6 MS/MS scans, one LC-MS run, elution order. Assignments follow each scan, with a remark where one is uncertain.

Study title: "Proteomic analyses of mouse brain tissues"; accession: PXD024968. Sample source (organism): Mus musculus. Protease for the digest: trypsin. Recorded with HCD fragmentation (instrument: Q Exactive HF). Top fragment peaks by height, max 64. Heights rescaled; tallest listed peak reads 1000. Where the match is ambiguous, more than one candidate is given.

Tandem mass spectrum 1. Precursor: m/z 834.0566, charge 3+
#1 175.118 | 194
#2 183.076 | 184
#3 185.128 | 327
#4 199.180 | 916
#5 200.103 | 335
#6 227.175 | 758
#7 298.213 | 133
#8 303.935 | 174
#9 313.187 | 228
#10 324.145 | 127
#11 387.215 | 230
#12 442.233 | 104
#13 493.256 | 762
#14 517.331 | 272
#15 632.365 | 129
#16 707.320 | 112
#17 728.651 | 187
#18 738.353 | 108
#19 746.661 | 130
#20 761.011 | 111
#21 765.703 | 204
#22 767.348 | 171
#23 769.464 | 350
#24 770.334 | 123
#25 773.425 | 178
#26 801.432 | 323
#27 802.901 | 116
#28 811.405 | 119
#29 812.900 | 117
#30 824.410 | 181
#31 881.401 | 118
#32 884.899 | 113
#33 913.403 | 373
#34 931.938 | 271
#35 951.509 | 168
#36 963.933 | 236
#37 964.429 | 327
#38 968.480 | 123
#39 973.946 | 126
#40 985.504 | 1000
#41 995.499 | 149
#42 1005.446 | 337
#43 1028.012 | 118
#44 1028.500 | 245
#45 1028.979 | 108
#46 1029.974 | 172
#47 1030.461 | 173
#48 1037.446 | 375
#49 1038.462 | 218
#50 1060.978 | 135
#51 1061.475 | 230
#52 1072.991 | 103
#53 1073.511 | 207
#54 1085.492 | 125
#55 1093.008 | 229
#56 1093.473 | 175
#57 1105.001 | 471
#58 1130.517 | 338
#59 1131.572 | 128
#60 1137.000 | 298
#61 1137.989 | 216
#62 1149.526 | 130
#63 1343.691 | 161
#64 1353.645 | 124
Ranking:
1. LAQESTMDVENDKQQLDEKLK plus a calcium ion in place of two protons (+37.947 Da), site not determined (0.40)
Observed mass: 2499.148 Da
Annotation: {"185.128": "b2", "313.187": "b3", "442.233": "b4", "517.331": "y4", "632.365": "y5", "812.900": "y13(2+)", "1029.974": "y17(2+)", "1085.492": "y18-18(2+)", "1149.526": "y19-18(2+)"}

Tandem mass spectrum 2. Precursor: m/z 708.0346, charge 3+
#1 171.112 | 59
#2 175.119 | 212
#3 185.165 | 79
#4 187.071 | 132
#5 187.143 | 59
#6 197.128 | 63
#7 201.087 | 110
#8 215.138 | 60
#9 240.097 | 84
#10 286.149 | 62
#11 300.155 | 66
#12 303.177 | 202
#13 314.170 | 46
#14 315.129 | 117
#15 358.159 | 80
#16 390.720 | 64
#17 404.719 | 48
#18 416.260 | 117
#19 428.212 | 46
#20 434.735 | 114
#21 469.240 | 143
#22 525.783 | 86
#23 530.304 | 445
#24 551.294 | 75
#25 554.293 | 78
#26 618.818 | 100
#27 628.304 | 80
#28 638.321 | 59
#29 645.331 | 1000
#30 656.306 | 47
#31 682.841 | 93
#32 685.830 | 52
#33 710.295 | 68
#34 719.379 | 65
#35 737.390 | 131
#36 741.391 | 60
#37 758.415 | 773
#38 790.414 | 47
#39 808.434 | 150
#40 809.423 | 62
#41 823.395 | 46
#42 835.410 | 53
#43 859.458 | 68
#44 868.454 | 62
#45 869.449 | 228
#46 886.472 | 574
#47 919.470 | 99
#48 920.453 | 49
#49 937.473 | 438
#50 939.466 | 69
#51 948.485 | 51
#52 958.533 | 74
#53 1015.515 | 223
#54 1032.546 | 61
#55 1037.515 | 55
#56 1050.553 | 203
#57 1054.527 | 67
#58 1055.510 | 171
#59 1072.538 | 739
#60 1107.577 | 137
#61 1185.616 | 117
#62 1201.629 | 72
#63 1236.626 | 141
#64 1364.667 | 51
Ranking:
1. KHADSVAELREQIDNLQR (0.70)
Observed mass: 2121.082 Da
Annotation: {"171.112": "int. VA", "175.119": "y1", "187.071": "int. AD", "201.087": "int. AE", "286.149": "y2-17", "300.155": "int. VAE", "303.177": "y2", "314.170": "y5-18(2+)", "416.260": "y3", "434.735": "y7-18(2+)", "530.304": "y4", "554.293": "b10(2+)", "618.818": "b11(2+)", "628.304": "y5-17", "638.321": "b6", "645.331": "y5", "682.841": "b12(2+)", "741.391": "y6-17", "758.415": "y6", "868.454": "y7-18", "869.449": "y7-17", "886.472": "y7", "920.453": "y16-17(2+)", "1015.515": "y8", "1107.577": "b10", "1236.626": "b11", "1364.667": "b12"}

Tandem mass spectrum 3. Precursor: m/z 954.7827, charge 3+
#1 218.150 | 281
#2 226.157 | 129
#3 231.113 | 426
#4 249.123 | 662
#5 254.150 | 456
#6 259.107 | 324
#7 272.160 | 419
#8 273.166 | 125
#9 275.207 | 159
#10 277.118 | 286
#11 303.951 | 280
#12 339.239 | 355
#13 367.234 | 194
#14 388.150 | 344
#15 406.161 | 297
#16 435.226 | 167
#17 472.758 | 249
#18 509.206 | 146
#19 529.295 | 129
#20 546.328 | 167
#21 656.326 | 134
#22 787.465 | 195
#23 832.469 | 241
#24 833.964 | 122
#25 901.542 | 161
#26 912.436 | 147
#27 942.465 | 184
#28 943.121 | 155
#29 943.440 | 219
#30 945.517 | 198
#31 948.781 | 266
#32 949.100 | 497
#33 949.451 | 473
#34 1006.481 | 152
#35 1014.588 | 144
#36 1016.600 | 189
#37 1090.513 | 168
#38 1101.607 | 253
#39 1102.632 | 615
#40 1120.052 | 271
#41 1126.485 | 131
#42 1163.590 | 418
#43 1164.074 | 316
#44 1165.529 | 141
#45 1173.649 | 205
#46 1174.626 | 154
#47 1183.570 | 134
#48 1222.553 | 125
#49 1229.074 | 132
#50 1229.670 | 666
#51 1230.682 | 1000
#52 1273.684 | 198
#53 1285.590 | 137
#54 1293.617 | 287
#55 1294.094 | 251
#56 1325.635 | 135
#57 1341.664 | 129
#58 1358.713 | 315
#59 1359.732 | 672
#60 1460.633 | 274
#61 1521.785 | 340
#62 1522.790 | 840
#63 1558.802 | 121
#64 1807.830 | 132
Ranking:
1. EFEMSNLQSKIEDEQALGMQLQKK, carrying a calcium ion in place of two protons (+37.947 Da) at an undetermined site (0.40)
Observed mass: 2861.326 Da
Annotation: {"249.123": "a2", "259.107": "b2-18", "275.207": "y2", "277.118": "b2", "388.150": "b3-18", "406.161": "b3", "832.469": "y7", "942.465": "y16(2+)", "948.781": "p-18(3+)", "949.100": "p-17(3+)", "1006.481": "y17(2+)", "1016.600": "y9", "1120.052": "y19(2+)", "1163.590": "y20(2+)", "1229.074": "y21(2+)", "1273.684": "y11", "1293.617": "y22(2+)"}

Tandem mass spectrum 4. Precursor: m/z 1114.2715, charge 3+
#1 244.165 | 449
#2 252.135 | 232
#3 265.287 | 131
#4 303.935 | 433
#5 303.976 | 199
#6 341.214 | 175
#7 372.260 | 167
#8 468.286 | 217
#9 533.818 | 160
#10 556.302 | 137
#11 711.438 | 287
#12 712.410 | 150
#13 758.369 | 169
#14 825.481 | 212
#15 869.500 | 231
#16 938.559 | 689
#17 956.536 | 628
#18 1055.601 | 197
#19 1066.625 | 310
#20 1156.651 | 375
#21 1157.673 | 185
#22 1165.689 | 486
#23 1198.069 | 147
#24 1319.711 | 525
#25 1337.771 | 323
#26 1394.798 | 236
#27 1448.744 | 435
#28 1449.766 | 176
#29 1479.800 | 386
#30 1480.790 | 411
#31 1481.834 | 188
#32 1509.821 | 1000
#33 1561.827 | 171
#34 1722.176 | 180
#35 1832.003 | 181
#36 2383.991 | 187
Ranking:
1. IIERAELIQVTAGDPATLEYTVSGTPELKPK picked at isotope +1 (0.99)
Bonds covered: 17 of 30
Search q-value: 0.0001
Observed mass: 3339.793 Da (M+1 peak)
Annotation: {"244.165": "y2", "341.214": "int. IQV", "372.260": "y3", "533.818": "b9(2+)", "711.438": "y6", "825.481": "b7", "869.500": "y8", "938.559": "b8", "956.536": "y9", "1055.601": "y10", "1066.625": "b9", "1156.651": "y11", "1165.689": "b10", "1319.711": "y12", "1337.771": "b12", "1394.798": "b13", "1448.744": "y13", "1481.834": "a14", "1509.821": "b14", "1561.827": "y14"}

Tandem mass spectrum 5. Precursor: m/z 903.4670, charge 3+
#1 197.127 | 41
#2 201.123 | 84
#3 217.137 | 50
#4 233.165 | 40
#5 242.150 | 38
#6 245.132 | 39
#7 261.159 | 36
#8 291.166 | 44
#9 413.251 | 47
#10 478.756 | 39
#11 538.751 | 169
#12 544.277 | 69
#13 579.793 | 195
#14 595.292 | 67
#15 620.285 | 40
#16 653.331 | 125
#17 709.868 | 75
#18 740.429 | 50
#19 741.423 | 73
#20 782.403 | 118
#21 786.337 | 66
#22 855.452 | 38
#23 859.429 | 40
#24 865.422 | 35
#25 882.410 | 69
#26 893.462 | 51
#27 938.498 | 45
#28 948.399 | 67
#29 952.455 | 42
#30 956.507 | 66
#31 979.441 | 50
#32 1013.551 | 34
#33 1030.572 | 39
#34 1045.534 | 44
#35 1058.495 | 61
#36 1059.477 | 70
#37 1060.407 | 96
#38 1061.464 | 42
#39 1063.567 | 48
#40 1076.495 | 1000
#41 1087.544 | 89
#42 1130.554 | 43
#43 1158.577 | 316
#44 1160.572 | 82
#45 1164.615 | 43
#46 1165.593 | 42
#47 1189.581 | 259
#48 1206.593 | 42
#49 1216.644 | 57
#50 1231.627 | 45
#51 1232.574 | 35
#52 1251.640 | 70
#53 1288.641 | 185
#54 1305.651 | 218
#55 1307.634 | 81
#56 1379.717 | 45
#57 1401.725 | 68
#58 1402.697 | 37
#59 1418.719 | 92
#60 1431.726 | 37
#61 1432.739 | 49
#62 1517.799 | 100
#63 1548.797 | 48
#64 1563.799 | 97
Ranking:
1. KGQVDLVDTMAFLVIPNSTRDDSGK picked at isotope +2 (0.99)
Bonds covered: 12 of 24
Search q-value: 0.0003
Observed mass: 2707.379 Da (M+2 peak)
Annotation: {"233.165": "int. FL-28", "261.159": "int. FL", "291.166": "y3", "413.251": "b4", "478.756": "b9(2+)", "538.751": "y10(2+)", "544.277": "b10(2+)", "579.793": "b11(2+)", "595.292": "y11(2+)", "653.331": "b12(2+)", "709.868": "b13(2+)", "740.429": "b7", "855.452": "b8", "938.498": "b9-18", "956.507": "b9", "979.441": "y9", "1058.495": "y10-18", "1059.477": "y10-17", "1076.495": "y10", "1087.544": "b10", "1158.577": "b11", "1189.581": "y11", "1288.641": "y12", "1305.651": "b12", "1401.725": "y13", "1418.719": "b13", "1517.799": "b14", "1548.797": "y14"}

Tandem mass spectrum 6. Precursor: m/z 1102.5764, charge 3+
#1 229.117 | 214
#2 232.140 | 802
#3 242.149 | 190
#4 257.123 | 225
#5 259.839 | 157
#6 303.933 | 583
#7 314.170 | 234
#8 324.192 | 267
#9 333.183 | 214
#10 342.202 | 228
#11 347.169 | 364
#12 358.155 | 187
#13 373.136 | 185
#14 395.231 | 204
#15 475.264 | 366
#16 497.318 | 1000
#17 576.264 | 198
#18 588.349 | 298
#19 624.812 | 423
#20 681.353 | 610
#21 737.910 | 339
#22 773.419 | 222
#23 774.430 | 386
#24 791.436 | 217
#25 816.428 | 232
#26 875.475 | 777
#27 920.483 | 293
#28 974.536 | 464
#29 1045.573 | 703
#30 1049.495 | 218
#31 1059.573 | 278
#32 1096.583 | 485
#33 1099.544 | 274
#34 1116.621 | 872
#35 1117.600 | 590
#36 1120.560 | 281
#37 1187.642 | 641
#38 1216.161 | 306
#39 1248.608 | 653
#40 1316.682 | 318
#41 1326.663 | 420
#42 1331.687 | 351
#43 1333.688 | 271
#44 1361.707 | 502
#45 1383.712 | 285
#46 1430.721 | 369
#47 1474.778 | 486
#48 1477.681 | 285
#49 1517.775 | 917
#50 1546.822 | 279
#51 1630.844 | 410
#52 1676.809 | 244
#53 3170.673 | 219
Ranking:
1. EVLAQLHEEAQLLAELSDQAAAVTWLKDGR picked at isotope +1 (0.90)
2. EVLAQLHEEAQLLAELSDQ(+0.98)AAAVTWLKDGR (0.05)
Either deamidation, or the instrument picked a heavier isotope.
Bonds covered: 22 of 29
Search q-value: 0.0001
Observed mass: 3304.707 Da (M+1 peak)
Annotation for the first candidate: {"229.117": "b2", "232.140": "y2", "242.149": "int. QL", "314.170": "int. LAE", "324.192": "b3-18", "342.202": "b3", "347.169": "y3", "395.231": "b4-18", "475.264": "y4", "588.349": "y5", "624.812": "b11(2+)", "681.353": "b12(2+)", "737.910": "b13(2+)", "773.419": "b14(2+)", "774.430": "y6", "791.436": "b7", "875.475": "y7", "920.483": "b8", "974.536": "y8", "1045.573": "y9", "1096.583": "p-17(3+)", "1116.621": "y10", "1120.560": "b10", "1187.642": "y11", "1248.608": "b11", "1361.707": "b12", "1430.721": "y13", "1474.778": "b13", "1517.775": "y14", "1630.844": "y15"}